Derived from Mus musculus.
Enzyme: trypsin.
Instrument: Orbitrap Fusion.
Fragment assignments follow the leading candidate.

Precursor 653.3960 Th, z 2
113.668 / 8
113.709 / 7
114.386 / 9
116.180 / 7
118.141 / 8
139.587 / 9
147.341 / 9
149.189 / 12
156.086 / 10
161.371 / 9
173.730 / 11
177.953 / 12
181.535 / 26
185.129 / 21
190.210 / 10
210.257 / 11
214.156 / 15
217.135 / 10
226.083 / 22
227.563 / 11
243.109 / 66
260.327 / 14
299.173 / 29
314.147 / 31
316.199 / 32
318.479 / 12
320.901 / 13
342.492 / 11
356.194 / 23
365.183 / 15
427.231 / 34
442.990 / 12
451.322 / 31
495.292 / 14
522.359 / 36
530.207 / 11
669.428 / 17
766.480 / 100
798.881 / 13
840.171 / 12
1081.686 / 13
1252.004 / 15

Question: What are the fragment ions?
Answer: 451.322 is y1 | 522.359 is y2 | 669.428 is y3 | 766.480 is y4 | 185.129 is b2 | 299.173 is b3 | 427.231 is b4 | 314.147 is internal ANQ | 356.194 is internal NQI

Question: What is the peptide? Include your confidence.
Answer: LANQIPFAK[TMTpro] (prob. 99%)

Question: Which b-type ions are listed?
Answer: b2, b3 and b4.

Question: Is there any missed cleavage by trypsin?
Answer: Zero missed sites.

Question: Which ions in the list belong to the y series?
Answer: y1, y2, y3 and y4.